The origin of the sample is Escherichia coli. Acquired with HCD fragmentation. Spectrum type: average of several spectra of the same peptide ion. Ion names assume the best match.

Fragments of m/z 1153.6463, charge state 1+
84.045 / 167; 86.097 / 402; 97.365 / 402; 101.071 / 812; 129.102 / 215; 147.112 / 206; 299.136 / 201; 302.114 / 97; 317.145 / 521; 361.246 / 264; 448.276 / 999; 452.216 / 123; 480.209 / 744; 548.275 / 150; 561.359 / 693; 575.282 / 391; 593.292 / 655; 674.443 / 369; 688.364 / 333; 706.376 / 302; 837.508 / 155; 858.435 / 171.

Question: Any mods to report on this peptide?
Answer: No, nothing to report.

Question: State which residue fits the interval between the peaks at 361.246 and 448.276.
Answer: Spacing 87.030 -> serine (S), residue mass 87.032.

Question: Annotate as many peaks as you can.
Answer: 84.045 imm Q-NH3, 86.097 imm L/I, 101.071 imm Q, 129.102 y1-H2O, 147.112 y1, 317.145 b3, 361.246 y3, 448.276 y4, 452.216 a4, 480.209 b4, 561.359 y5, 575.282 b5-H2O, 593.292 b5, 674.443 y6, 688.364 b6-H2O, 706.376 b6, 837.508 y7

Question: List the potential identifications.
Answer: TSQYLLSTLK
ID confidence: 0.99

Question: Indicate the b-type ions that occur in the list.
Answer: b3, b4, b5 and b6.